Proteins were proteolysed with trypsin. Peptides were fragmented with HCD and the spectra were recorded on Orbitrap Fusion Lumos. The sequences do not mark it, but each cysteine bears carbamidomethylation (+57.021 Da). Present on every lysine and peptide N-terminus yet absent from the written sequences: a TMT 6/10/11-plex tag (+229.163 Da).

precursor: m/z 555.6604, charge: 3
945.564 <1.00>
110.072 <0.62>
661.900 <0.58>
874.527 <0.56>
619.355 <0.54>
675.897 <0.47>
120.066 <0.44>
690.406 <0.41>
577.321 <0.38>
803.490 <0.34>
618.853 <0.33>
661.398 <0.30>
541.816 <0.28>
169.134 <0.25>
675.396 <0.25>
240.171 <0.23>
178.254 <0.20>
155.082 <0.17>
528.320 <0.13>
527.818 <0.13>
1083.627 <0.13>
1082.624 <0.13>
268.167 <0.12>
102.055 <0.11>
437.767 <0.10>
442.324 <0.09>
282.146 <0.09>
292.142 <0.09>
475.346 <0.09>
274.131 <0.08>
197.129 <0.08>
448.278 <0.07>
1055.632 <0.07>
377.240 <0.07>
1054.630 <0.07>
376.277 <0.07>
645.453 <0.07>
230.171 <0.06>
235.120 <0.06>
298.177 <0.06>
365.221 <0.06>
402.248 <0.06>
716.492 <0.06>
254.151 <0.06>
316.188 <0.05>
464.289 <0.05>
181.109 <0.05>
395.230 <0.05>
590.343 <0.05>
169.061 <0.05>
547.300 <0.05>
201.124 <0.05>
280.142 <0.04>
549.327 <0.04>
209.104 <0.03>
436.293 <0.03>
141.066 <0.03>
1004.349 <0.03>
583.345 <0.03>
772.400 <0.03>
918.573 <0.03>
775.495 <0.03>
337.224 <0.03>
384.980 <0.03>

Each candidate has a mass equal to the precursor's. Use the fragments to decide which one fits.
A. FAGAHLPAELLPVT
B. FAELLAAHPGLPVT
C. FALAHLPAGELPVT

FAELLAAHPGLPVT, listed as B. Matching the b and y ions to the spectrum gives 6 for A, 15 for B and 6 for C.

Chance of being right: 0.99
Marked peaks: 945.564 (b7), 110.072 (imm(H)), 874.527 (b6), 120.066 (y1), 690.406 (b4), 577.321 (b3), 803.490 (b5), 618.853 (b10^2+), 541.816 (b8^2+), 169.134 (int PV-CO), 675.396 (b11^2+), 155.082 (int PG), 1083.627 (b8 M+1), 1082.624 (b8), 268.167 (int PGL), 102.055 (y1-H2O), 292.142 (int HPG), 197.129 (int PV), 448.278 (b2), 1055.632 (a8 M+1), 377.240 (b1), 1054.630 (a8), 230.171 (whole tag), 235.120 (int HP), 298.177 (y3-H2O), 365.221 (int PGLP), 316.188 (y3), 464.289 (int PGLPV), 181.109 (int AH-CO), 590.343 (b9^2+), 201.124 (y2-H2O), 280.142 (int AAH), 549.327 (a3), 209.104 (int AH), 583.345 (y6), 775.495 (a5)